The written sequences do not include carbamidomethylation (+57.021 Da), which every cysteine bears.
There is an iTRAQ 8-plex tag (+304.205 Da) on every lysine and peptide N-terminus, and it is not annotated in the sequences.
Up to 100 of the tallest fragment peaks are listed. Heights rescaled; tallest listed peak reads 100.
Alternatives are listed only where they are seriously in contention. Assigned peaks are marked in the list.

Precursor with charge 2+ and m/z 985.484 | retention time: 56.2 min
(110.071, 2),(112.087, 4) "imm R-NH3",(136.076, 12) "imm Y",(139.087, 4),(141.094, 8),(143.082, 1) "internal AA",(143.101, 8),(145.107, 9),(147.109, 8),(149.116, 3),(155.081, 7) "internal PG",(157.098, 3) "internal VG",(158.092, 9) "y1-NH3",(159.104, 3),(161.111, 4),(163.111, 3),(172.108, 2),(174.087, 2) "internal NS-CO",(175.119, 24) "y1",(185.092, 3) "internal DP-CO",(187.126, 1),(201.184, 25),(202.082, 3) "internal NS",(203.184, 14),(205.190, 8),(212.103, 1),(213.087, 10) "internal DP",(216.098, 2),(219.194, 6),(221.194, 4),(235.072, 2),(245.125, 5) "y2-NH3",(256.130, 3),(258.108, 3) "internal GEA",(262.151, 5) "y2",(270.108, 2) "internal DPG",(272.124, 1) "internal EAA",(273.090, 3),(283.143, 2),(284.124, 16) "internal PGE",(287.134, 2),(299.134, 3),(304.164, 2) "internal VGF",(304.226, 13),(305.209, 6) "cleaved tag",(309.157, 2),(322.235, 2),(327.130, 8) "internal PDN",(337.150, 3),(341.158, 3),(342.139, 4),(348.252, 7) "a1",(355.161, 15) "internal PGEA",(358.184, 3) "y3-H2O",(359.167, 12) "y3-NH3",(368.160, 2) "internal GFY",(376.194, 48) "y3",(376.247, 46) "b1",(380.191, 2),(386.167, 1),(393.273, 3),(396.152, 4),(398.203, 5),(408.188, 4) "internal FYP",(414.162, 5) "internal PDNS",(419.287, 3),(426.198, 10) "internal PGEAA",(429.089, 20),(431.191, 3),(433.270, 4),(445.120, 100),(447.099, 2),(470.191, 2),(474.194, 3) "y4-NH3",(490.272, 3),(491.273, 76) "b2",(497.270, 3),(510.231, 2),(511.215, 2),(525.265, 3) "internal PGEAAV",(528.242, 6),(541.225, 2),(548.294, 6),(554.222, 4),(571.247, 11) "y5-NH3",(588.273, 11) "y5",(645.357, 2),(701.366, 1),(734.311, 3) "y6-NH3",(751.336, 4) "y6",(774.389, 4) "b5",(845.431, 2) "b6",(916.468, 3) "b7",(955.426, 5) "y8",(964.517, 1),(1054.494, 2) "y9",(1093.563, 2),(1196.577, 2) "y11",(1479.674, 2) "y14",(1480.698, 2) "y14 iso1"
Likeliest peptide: ADPGEAAVGFYPDNSR, probability 99%
Modified residues: only the fixed ones
Elemental formula: C79[13C]7H128N23[15N]O29
Calculated monoisotopic mass: 1968.9484 Da
Share of listed intensity explained: 55%
Cleavages seen: 11 of 15
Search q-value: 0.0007
Order taken from the database: P3-E5, G9-F10, P12-D13

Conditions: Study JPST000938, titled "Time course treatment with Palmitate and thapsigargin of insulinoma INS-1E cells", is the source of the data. Sample source (organism): Rattus rattus. Sample details: material: INS-1E insulinoma cells; strain: INS-1E. Cleaved with trypsin. Fragmentation was carried out by HCD, with LTQ Orbitrap Velos as the instrument.